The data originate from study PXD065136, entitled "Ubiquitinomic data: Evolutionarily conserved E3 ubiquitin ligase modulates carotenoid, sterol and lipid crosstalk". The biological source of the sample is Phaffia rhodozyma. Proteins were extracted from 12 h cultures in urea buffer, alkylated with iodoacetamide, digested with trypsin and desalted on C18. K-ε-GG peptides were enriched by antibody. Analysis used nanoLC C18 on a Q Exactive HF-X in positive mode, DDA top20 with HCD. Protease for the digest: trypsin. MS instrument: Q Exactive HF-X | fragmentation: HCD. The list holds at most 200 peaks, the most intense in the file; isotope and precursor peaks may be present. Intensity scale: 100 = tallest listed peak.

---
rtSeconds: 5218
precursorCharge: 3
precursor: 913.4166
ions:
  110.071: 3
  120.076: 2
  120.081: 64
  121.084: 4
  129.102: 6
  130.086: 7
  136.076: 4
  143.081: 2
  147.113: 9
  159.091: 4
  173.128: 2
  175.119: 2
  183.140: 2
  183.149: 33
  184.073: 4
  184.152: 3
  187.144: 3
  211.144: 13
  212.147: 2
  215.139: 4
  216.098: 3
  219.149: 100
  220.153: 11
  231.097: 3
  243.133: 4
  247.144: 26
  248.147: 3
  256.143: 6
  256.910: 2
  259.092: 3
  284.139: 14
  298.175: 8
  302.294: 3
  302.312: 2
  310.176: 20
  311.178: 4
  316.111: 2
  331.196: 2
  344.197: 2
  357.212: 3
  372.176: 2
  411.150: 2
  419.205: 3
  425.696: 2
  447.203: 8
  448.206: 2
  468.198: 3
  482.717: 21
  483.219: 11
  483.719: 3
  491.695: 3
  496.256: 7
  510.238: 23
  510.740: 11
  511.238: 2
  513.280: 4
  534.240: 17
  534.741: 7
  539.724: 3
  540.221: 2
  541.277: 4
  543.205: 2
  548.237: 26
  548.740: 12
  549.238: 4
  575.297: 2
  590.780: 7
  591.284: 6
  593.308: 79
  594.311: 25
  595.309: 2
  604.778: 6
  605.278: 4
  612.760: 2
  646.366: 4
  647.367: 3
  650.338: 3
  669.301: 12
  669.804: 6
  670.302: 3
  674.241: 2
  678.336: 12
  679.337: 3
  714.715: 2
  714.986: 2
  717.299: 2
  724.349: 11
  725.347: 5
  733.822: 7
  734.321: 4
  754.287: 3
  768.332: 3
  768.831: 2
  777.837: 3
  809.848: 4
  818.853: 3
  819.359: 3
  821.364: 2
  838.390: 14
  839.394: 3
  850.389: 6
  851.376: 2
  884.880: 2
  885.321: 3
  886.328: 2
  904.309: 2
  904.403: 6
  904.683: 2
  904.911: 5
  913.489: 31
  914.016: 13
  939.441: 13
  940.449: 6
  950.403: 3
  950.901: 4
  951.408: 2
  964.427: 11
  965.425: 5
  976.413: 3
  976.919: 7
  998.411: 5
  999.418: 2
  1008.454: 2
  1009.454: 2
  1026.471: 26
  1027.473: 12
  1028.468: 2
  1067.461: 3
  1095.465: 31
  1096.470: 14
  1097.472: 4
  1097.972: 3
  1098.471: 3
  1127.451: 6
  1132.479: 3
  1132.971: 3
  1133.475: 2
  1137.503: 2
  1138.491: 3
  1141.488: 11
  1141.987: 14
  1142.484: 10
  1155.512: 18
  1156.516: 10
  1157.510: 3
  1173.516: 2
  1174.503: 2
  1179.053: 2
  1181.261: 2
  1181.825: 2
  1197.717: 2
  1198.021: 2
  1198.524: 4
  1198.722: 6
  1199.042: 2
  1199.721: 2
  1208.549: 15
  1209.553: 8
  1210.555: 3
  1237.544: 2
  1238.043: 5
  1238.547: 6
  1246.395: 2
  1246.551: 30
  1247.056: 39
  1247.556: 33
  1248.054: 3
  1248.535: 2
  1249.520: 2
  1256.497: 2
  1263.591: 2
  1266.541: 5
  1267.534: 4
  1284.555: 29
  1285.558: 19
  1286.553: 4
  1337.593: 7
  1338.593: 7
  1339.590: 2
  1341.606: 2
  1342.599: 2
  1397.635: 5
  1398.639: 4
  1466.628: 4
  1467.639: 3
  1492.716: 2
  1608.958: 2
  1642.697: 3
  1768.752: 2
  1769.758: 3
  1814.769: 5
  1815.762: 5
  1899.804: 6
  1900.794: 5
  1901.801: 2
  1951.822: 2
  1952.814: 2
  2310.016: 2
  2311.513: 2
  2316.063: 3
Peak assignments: 147.113 is y1, 310.176 is y2, 496.256 is y3, 593.308 is y4, 724.349 is y5, 838.390 is y6, 939.441 is y7, 1026.471 is y8, 1155.512 is y9, 1284.555 is y10, 1397.635 is y11, 1814.769 is y15, 1951.822 is y16, 976.413 is y16++, 1141.488 is y19++, 1198.021 is y20++, 1246.551 is y21++, 247.144 is b2, 344.197 is b3, 1341.606 is b12, 129.102 is y1-H2O, 130.086 is y1-NH3, 575.297 is y4-H2O, 821.364 is y6-NH3, 1008.454 is y8-H2O, 1137.503 is y9-H2O, 1138.491 is y9-NH3, 1266.541 is y10-H2O, 1132.479 is y19-H2O++, 1237.544 is y21-H2O++, 1238.043 is y21-NH3++, 219.149 is a2, 183.149 is int PI-CO, 211.144 is int PI, 215.139 is int IE-CO, 216.098 is int TN, 231.097 is int EE-CO, 243.133 is int IE, 256.143 is int PW-CO, 259.092 is int EE, 284.139 is int PW, 298.175 is int PIS, 372.176 is int IEE, 447.203 is int PWY, 468.198 is int SGWH, 541.277 is int PISGW, 678.336 is int PISGWH, 110.071 is immonium H, 120.081 is immonium F, 136.076 is immonium Y, 159.091 is immonium W, 121.084 is immonium F 13C, 184.152 is int PI-CO 13C, 212.147 is int PI 13C, 220.153 is a2 13C, 248.147 is b2 13C, 311.178 is y2 13C, 448.206 is int PWY 13C, 594.311 is y4 13C, 595.309 is y4 13C2, 679.337 is int PISGWH 13C, 725.347 is y5 13C, 839.394 is y6 13C, 940.449 is y7 13C, 976.919 is y16++ 13C, 1009.454 is y8-H2O 13C, 1027.473 is y8 13C, 1028.468 is y8 13C2, 1141.987 is y19++ 13C, 1142.484 is y19++ 13C2, 1156.516 is y9 13C, 1157.510 is y9 13C2, 1198.524 is y20++ 13C, 1238.547 is y21-NH3++ 13C, 1247.056 is y21++ 13C, 1247.556 is y21++ 13C2, 1248.054 is y21++ 13C3, 1267.534 is y10-H2O 13C, 1285.558 is y10 13C, 1286.553 is y10 13C2, 1342.599 is b12 13C, 1398.639 is y11 13C, 1815.762 is y15 13C, 1952.814 is y16 13C
Best hit: FVPISGWHGDNMIEESTNMPWYK
Confidence in the match: 0.99
Modifications: none; Chemical formula: C125H176N30O36S2; Theoretical neutral mass: 2737.2305 Da; Error: -0.9 ppm; Matched intensity: 61%; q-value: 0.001; Precursor neutral mass: 2737.228 Da; Residues the ladder does not order: F1-V2, S5-W7, G9-M12